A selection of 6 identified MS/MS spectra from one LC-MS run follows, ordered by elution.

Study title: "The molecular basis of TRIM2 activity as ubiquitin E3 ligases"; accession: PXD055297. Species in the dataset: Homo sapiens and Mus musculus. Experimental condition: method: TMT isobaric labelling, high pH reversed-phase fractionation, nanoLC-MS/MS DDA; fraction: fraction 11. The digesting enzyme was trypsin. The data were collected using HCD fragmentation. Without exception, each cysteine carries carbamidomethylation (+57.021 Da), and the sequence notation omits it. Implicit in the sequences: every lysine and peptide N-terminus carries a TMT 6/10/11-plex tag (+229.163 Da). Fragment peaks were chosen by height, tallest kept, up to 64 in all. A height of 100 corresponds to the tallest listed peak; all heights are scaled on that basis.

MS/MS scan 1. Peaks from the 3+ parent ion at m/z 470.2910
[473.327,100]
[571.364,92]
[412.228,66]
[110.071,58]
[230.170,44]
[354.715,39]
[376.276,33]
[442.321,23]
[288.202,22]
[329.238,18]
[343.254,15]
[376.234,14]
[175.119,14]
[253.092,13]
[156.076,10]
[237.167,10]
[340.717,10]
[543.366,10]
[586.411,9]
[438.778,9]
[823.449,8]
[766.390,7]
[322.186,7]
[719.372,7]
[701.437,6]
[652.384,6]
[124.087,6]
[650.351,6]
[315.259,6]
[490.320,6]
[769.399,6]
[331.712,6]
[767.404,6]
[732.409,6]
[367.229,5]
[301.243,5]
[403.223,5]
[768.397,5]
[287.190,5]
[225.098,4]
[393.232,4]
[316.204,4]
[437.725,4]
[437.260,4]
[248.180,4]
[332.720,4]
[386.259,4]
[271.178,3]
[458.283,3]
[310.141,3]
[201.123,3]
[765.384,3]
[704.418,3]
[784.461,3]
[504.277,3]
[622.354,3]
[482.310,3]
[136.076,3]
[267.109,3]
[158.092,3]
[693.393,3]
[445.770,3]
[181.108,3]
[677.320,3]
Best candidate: VLEHDLPK, probability 0.99
Mods: only the fixed ones
Precursor mass error: +1.4 ppm
Share of listed intensity explained: 68%
Protein: FERM domain-containing protein 4B (Frmd4b, Q920B0)
Protein's organism: Mus musculus
Stretches of unproven order: none
Interpreted peaks: 376.276 = y1, 473.327 = y2, 237.167 = y2++, 586.411 = y3, 701.437 = y4, 329.238 = b1, 442.321 = b2, 571.364 = b3, 354.715 = b4++, 823.449 = b5, 412.228 = b5++, 403.223 = b5-H2O++, 301.243 = a1, 543.366 = a3, 225.098 = internal HD-CO, 253.092 = internal HD, 267.109 = internal EH, 110.071 = immonium H, 230.170 = whole tag

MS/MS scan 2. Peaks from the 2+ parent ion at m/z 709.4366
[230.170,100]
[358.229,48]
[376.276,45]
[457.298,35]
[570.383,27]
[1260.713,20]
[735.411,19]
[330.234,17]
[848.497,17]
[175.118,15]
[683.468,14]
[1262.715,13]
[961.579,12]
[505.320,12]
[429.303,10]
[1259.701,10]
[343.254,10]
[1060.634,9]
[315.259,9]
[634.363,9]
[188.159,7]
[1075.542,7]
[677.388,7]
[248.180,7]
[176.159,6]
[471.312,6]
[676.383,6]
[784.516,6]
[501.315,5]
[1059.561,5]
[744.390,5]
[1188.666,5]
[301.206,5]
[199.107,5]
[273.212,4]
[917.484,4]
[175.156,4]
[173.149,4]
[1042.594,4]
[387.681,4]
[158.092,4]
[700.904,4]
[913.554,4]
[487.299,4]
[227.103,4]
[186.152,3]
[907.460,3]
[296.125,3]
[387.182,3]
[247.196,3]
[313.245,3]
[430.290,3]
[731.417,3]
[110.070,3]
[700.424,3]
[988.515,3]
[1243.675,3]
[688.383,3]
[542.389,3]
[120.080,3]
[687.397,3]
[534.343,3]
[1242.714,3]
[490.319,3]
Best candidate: QVILTEEK, probability 0.99
Mods: only the fixed ones
Precursor mass error: -0.5 ppm
Share of listed intensity explained: 61%
Stretches of unproven order: none
Interpreted peaks: 376.276 = y1, 505.320 = y2, 634.363 = y3, 735.411 = y4, 848.497 = y5, 961.579 = y6, 358.229 = b1, 457.298 = b2, 570.383 = b3, 683.468 = b4, 784.516 = b5, 913.554 = b6, 1042.594 = b7, 330.234 = a1, 429.303 = a2, 542.389 = a3, 230.170 = whole tag

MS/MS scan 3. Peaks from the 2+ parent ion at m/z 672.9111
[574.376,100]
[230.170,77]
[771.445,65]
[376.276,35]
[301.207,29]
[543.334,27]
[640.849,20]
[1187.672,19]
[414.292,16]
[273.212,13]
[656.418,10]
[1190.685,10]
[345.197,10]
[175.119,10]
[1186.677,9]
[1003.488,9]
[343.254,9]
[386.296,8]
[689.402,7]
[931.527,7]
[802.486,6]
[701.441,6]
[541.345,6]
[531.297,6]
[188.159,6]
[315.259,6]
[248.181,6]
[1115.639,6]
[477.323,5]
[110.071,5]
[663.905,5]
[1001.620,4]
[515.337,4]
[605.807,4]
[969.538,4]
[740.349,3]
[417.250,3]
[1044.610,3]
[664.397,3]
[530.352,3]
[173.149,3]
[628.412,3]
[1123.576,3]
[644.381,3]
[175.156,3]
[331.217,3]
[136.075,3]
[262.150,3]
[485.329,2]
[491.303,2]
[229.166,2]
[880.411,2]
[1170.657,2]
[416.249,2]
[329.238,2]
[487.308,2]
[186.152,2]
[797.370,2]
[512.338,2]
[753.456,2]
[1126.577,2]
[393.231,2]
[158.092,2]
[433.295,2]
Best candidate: AIELDPTK, probability 0.99
Mods: only the fixed ones
Precursor mass error: +0.8 ppm
Share of listed intensity explained: 66%
Stretches of unproven order: none
Interpreted peaks: 376.276 = y1, 477.323 = y2, 574.376 = y3, 689.402 = y4, 802.486 = y5, 931.527 = y6, 1044.610 = y7, 301.207 = b1, 414.292 = b2, 543.334 = b3, 656.418 = b4, 771.445 = b5, 969.538 = b7, 393.231 = y5-NH3++, 273.212 = a1, 386.296 = a2, 515.337 = a3, 663.905 = prec-H2O++, 664.397 = prec-NH3++, 230.170 = whole tag

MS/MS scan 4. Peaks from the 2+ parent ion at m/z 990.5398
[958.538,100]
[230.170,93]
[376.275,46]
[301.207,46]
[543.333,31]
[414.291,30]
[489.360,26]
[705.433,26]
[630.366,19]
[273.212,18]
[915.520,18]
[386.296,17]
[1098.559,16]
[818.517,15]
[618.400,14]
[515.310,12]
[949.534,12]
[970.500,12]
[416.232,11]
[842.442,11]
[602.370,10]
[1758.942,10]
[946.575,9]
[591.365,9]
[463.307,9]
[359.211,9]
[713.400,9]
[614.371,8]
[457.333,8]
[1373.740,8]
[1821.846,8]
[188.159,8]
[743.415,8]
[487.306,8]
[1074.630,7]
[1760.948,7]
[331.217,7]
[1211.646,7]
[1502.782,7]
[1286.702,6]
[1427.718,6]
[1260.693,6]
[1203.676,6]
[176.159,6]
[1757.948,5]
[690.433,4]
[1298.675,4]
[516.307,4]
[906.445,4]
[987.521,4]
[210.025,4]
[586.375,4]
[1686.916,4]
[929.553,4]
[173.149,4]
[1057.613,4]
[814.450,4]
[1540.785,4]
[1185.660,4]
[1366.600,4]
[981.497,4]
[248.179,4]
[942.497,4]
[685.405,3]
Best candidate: AIESM[Oxidation]EQQLSELK, probability 0.99
Mods: oxidation on M5
Precursor mass error: -0.0 ppm
Share of listed intensity explained: 73%
Stretches of unproven order: none
Interpreted peaks: 376.275 = y1, 489.360 = y2, 618.400 = y3, 705.433 = y4, 818.517 = y5, 946.575 = y6, 1074.630 = y7, 1203.676 = y8, 301.207 = b1, 414.291 = b2, 543.333 = b3, 630.366 = b4, 906.445 = b6, 929.553 = y6-NH3, 1057.613 = y7-NH3, 1185.660 = y8-H2O, 1373.740 = y10-CH4SO, 1502.782 = y11-CH4SO, 713.400 = b5-CH4SO, 842.442 = b6-CH4SO, 970.500 = b7-CH4SO, 1098.559 = b8-CH4SO, 1211.646 = b9-CH4SO, 1298.675 = b10-CH4SO, 1427.718 = b11-CH4SO, 273.212 = a1, 386.296 = a2, 602.370 = a4, 958.538 = prec-CH4SO++, 230.170 = whole tag

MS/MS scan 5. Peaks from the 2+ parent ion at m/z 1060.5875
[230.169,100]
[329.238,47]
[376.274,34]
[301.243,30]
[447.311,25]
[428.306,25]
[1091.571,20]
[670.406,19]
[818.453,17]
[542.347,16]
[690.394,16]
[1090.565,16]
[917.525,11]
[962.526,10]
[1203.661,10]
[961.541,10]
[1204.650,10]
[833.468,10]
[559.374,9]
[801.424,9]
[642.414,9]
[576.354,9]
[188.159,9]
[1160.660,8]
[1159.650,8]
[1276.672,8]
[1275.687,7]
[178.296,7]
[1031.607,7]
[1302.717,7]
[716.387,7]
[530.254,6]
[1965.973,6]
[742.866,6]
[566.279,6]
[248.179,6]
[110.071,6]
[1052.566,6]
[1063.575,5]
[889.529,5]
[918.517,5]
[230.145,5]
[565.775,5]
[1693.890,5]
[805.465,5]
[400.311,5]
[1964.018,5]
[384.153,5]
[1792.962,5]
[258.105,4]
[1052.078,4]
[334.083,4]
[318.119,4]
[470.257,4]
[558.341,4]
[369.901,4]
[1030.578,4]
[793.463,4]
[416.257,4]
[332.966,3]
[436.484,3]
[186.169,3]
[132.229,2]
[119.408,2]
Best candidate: VVNQYQELVQNEAK, probability 0.99
Mods: only the fixed ones
Precursor mass error: -3.5 ppm
Share of listed intensity explained: 69%
Stretches of unproven order: none
Interpreted peaks: 376.274 = y1, 447.311 = y2, 576.354 = y3, 690.394 = y4, 818.453 = y5, 917.525 = y6, 1159.650 = y8, 329.238 = b1, 428.306 = b2, 542.347 = b3, 670.406 = b4, 833.468 = b5, 1090.565 = b7, 1203.661 = b8, 1302.717 = b9, 558.341 = y3-H2O, 801.424 = y5-NH3, 301.243 = a1, 400.311 = a2, 642.414 = a4, 1052.078 = prec-NH3++, 258.105 = internal QE, 470.257 = internal QELV, 230.169 = whole tag, 1091.571 = b7 13C, 1160.660 = y8 13C

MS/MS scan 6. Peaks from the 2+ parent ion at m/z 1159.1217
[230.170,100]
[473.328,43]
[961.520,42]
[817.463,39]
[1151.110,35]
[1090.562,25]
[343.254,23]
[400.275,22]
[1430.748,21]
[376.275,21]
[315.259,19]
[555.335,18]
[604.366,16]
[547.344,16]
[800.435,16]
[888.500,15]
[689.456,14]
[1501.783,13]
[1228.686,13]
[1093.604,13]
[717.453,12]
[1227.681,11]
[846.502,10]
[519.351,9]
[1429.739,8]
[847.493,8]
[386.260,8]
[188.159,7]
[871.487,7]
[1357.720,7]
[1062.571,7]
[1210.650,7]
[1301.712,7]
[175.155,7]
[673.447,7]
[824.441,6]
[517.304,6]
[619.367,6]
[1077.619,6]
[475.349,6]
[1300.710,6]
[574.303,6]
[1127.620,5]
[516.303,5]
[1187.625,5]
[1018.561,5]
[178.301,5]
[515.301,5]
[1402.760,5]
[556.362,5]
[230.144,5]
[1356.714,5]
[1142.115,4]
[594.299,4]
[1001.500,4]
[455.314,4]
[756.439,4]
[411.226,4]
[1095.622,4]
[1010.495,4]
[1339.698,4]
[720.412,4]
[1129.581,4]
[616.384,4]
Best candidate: LGFGLEDEPLEAPTKEN, probability 0.99
Mods: only the fixed ones
Precursor mass error: +1.4 ppm
Share of listed intensity explained: 61%
Protein: Erlin-2 (Erlin2, Q8BFZ9)
Protein's organism: Mus musculus
Stretches of unproven order: K15-N17
Interpreted peaks: 619.367 = y3, 720.412 = y4, 817.463 = y5, 888.500 = y6, 1227.681 = y9, 1356.714 = y10, 343.254 = b1, 400.275 = b2, 547.344 = b3, 604.366 = b4, 717.453 = b5, 846.502 = b6, 961.520 = b7, 1090.562 = b8, 1187.625 = b9, 1300.710 = b10, 1429.739 = b11, 800.435 = y5-NH3, 871.487 = y6-NH3, 1210.650 = y9-NH3, 1339.698 = y10-NH3, 315.259 = a1, 519.351 = a3, 689.456 = a5, 1062.571 = a8, 411.226 = internal PLEA, 556.362 = internal PTK, 230.170 = whole tag, 1228.686 = y9 13C, 1301.712 = b10 13C, 1357.720 = y10 13C